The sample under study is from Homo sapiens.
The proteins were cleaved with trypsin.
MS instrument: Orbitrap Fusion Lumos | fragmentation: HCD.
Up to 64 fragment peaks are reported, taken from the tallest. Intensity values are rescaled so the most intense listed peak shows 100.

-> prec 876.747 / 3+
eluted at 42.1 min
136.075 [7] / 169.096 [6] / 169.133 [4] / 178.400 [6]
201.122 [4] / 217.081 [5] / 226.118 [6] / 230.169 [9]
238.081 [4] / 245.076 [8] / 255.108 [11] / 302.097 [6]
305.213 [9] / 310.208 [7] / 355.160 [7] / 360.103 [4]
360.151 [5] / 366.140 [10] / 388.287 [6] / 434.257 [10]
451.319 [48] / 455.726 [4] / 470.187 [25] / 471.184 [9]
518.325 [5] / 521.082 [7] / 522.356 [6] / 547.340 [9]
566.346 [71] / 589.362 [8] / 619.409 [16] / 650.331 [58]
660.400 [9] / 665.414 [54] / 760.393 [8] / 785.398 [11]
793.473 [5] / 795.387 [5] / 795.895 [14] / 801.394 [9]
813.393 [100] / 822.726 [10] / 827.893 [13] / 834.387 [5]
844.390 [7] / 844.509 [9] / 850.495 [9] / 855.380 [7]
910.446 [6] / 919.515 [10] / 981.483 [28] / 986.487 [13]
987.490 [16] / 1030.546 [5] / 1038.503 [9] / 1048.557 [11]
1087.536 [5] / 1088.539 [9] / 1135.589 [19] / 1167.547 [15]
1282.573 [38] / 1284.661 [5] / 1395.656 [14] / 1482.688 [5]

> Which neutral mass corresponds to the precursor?
Mass (neutral) 2627.219 Da, computed as (m/z − 1.00728) × 3.

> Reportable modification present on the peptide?
Yes, the peptide has a TMTpro tag on the N-terminus, phosphorylation on S13 and a TMTpro tag on K18.

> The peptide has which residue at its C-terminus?
The residue is lysine (K).

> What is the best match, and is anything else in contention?
#1 [+304.2071]-ETDYPAGEDLSES[+79.9663]GQVDK[+304.2071] (0.98)

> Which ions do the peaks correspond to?
y1 451.319, y2 566.346, y3 665.414, y4 793.473, y5 850.495, b1 434.257, b3 650.331, b4 813.393, b5 910.446, b6 981.483, b7 1038.503, b8 1167.547, b9 1282.573, b10 1395.656, b11 1482.688, y6-H3PO4 919.515, y7-H3PO4 1048.557, y8-H3PO4 1135.589, b4-H2O 795.387, a4 785.398, int. PA 169.096, int. LS 201.122, int. TD 217.081, int. PAG 226.118, int. ED 245.076, int. GED 302.097, int. PAGE 355.160, int. PAGED 470.187, immonium Y 136.075, tag ion 305.213